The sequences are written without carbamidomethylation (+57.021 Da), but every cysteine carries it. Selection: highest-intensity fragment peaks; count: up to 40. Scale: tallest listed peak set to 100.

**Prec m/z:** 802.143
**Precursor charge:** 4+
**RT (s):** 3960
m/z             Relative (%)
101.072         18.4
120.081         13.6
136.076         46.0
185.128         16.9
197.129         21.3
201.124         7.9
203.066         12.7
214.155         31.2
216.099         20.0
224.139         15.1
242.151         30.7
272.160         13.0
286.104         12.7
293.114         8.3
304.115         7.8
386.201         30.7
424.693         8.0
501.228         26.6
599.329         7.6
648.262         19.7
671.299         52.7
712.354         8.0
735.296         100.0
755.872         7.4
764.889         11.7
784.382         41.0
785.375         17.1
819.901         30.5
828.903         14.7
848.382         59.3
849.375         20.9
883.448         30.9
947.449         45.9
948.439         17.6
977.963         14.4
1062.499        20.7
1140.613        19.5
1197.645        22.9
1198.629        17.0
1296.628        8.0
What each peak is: 185.128 is y1; 272.160 is y2; 386.201 is y3; 501.228 is y4; 648.262 is y5; 735.296 is y6; 848.382 is y7; 424.693 is y7 2+; 947.449 is y8; 242.151 is b2; 764.889 is b12 2+; 828.903 is b13 2+; 671.299 is y6-CH4SO; 784.382 is y7-CH4SO; 883.448 is y8-CH4SO; 224.139 is b2-H2O; 1296.628 is b10-NH3; 712.354 is b11-H2O 2+; 755.872 is b12-H2O 2+; 819.901 is b13-H2O 2+; 977.963 is b16-NH3 2+; 101.072 is a1; 214.155 is a2; 201.124 is int IS; 203.066 is int SD; 216.099 is int QS; 286.104 is int SDT-H2O; 293.114 is int YE; 304.115 is int SDT; 136.076 is imm(Y)
Potential peptides:
1. QLYEEEIR[Label:13C(6)15N(4)]ELQSQISDTSVVLSM[Oxidation]DNSR[Label:13C(6)15N(4)]: 90%
Modified residues: a heavy SILAC label on R8, oxidation on M23 and a heavy SILAC label on R27
Calculated mass: 3204.5359 Da
Bond coverage: 11 of 26
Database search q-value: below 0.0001
Protein: Keratin, type II cytoskeletal 8 (KRT8, P05787)
Measured neutral mass: 3204.543 Da

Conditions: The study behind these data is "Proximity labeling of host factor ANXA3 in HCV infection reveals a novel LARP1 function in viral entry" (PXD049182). SILAC-labeled Huh7.5 cells, biotin labeling, streptavidin pull-down of mixed light/heavy lysates, SDS-PAGE and in-gel trypsin digestion; nanoAcquity C18 60 min gradient, Q Exactive DDA top15 HCD. The sample: organism: Homo sapiens; hepatitis C virus; strain: Huh7.5; material: cell lysate streptavidin pull-down; extract: biotinylated proteins, streptavidin enrichment, in-gel trypsin digest. Enzyme: trypsin. Fragmentation: HCD; instrument: Q Exactive.